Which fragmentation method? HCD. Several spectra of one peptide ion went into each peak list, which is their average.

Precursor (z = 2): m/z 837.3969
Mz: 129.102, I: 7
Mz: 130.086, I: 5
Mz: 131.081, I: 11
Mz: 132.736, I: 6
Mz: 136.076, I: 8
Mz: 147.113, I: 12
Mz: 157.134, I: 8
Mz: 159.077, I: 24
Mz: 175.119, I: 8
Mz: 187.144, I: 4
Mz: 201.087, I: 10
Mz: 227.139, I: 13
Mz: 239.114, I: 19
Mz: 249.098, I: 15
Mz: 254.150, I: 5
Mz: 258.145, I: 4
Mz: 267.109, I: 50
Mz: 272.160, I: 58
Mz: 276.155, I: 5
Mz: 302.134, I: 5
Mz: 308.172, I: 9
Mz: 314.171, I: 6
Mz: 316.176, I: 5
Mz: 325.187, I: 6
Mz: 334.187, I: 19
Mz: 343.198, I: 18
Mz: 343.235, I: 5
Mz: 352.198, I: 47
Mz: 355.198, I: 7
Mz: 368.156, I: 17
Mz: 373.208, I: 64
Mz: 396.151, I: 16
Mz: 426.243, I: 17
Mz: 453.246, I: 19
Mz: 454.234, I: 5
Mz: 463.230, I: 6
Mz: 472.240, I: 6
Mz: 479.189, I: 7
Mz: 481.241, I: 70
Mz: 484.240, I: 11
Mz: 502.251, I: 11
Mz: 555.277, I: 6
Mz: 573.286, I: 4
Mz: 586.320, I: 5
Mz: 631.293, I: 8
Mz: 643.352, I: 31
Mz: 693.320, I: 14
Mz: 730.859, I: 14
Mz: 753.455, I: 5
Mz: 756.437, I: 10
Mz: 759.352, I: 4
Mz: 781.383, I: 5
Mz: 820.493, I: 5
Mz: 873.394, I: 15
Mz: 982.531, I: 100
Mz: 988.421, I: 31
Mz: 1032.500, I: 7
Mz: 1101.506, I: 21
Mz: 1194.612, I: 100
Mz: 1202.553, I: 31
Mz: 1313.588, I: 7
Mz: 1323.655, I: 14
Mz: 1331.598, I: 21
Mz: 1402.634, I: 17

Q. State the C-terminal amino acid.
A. Lysine, written K.

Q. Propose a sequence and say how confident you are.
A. SALAETLDNQEEPEK
Estimated confidence: 99%

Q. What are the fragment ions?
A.
147.11 → y1
276.16 → y2
373.21 → y3
502.25 → y4
631.29 → y5
759.35 → y6
873.39 → y7
988.42 → y8
1101.51 → y9
1202.55 → y10
1331.60 → y11
1402.63 → y12
159.08 → b2
272.16 → b3
343.20 → b4
472.24 → b5
573.29 → b6
129.10 → y1-H2O
130.09 → y1-NH3
258.15 → y2-H2O
355.20 → y3-H2O
484.24 → y4-H2O
1313.59 → y11-H2O
254.15 → b3-H2O
325.19 → b4-H2O
454.23 → b5-H2O
555.28 → b6-H2O
131.08 → a2
302.13 → AET internal
314.17 → LAE internal

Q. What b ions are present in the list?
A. b2, b3, b4, b5 and b6.

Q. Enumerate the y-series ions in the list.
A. y1, y2, y3, y4, y5, y6, y7, y8, y9, y10, y11 and y12.

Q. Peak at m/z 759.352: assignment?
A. m/z 759.352 is identified as y6, representing the last 6 residues (QEEPEK), charge 1+.